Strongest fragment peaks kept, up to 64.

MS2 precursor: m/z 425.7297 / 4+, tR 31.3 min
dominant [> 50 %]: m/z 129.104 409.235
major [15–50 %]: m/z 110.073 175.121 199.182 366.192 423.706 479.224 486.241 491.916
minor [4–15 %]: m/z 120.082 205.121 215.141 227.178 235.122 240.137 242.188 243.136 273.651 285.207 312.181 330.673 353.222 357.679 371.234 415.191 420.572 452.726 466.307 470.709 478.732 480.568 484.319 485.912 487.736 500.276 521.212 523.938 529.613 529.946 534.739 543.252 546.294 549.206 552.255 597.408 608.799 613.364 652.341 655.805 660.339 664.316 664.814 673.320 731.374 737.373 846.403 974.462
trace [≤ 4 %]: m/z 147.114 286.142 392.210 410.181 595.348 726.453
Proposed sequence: LLKELEQN[+0.9840]ANHPHR
Posterior probability: 0.99
Modified residues: deamidation on N8
Calculated mass: 1698.8802 Da
Error: +5.6 ppm
Order taken from the database: none
What each peak is:
  110.073 H immonium
  175.121 y1
  199.182 a2
  205.121 y3²⁺
  215.141 internal EL-CO
  227.178 b2
  235.122 internal HP
  242.188 internal LK
  243.136 internal EL
  273.651 y4²⁺
  312.181 y2
  330.673 y5²⁺
  353.222 internal LKE-H2O
  357.679 y6-NH3²⁺
  366.192 y6²⁺
  371.234 internal LKE
  392.210 y3-NH3
  409.235 y3
  415.191 y7-NH3²⁺
  423.706 y7²⁺
  466.307 b4-H2O
  479.224 y8-NH3²⁺
  484.319 b4
  487.736 y8²⁺
  491.916 y12³⁺
  500.276 internal KELE
  529.613 y13³⁺
  529.946 y13³⁺+i
  543.252 y9-H2O²⁺
  546.294 y4
  552.255 y9²⁺
  597.408 b5
  608.799 y10²⁺
  660.339 y5
  664.316 y11-H2O²⁺
  664.814 y11-NH3²⁺
  673.320 y11²⁺
  726.453 b6
  731.374 y6
  737.373 y12²⁺
  846.403 y7
  974.462 y8

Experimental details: The biological source of the sample is Homo sapiens. Protease for the digest: trypsin. For these spectra the fragmentation method was HCD.